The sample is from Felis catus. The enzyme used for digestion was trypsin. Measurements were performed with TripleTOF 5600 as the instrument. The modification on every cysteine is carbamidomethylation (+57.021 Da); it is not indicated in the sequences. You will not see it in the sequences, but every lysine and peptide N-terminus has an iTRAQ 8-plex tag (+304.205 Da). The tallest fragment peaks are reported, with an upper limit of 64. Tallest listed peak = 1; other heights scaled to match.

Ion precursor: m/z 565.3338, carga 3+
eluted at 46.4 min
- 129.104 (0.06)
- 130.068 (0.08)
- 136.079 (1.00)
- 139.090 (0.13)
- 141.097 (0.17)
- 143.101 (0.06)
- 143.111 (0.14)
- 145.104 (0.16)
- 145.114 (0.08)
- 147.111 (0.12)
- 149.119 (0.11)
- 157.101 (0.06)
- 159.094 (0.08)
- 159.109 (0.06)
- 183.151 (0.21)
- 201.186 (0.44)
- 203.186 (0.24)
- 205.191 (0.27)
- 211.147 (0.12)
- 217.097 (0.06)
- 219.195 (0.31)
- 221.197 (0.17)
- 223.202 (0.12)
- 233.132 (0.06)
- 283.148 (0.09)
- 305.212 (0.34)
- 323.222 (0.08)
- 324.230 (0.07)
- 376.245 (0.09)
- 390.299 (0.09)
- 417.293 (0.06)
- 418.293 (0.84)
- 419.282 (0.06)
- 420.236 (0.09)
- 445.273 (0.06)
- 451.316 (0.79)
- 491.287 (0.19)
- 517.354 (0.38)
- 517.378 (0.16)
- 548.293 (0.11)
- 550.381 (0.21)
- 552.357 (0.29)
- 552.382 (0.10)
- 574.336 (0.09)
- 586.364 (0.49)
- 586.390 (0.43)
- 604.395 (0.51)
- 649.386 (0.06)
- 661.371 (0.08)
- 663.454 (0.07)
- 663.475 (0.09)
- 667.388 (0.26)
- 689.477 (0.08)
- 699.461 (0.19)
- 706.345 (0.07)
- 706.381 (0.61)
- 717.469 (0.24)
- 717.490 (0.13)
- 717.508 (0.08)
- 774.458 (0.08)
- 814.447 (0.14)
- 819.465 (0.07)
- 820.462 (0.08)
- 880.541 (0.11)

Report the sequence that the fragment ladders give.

In neutral form, the 3+ precursor at m/z 565.3338 has a mass of 1692.980 Da.

Starting from water plus a proton (19.018), the y series reads from the C-terminus:
y1 451.316: +432.298 = K(+304.21)
y2 552.357: +101.041 = T
y3 667.388: +115.031 = D
y4 814.447: +147.059 = F
Gap from the last y ion to MH+: 879.54 = an open gap

Reading from the N-terminal end, the b series starts at a proton (1.007):
b1 418.293: +417.286 = L/I with the terminal +304.21
b2 517.354: +99.061 = V
b3 604.395: +87.041 = S
b4 717.490: +113.095 = L/I
b5 880.541: +163.051 = Y

Peptide matched to the spectrum: LVSLYFDTK, computed mass 1692.991 Da. Caveat: nothing in these steps tells L from I.

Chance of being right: 0.99
Fragment ions: 451.316: y1+, 552.357: y2+, 667.388: y3+, 814.447: y4+, 418.293: b1+, 517.354: b2+, 604.395: b3+, 717.490: b4+, 880.541: b5+, 649.386: y3-H2O+, 586.390: b3-H2O+, 699.461: b4-H2O+, 390.299: a1+, 689.477: a4+, 136.079: immonium Y, 305.212: cleaved tag